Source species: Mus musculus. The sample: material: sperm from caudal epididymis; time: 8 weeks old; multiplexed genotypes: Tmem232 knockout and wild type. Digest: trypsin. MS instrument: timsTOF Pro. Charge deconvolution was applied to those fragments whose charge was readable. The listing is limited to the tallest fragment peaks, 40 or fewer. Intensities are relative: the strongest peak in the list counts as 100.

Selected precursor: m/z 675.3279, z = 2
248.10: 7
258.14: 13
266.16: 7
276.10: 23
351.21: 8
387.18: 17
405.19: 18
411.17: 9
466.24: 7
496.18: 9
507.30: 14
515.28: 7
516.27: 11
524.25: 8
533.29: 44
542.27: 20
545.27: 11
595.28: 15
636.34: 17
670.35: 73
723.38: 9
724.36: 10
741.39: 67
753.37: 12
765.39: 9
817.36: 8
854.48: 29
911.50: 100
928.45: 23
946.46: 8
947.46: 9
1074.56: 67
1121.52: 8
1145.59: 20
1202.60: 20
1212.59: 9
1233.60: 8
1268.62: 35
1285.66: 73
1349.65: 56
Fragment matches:
405.19  y3
533.29  y4
670.35  y5
741.39  y6
854.48  y7
911.50  y8
1074.56  y9
1145.59  y10
1202.60  y11
276.10  b3
496.18  b5
817.36  b8
258.14  y2-H2O
387.18  y3-H2O
515.28  y4-H2O
516.27  y4-NH3
723.38  y6-H2O
724.36  y6-NH3
753.37  b8-CH4SO
928.45  b9-NH3
248.10  a3
1349.65  precursor
266.16  int. HK
Top hit: M(ox)GAYGLAHKEEK [0.99]
Chemical formula: C58H92N16O19S; Precursor error: -2.4 ppm; Explained intensity: 71%; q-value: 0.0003; From protein: Epididymal-specific lipocalin-5 (Lcn5, A2AJB7); Residues: 53-64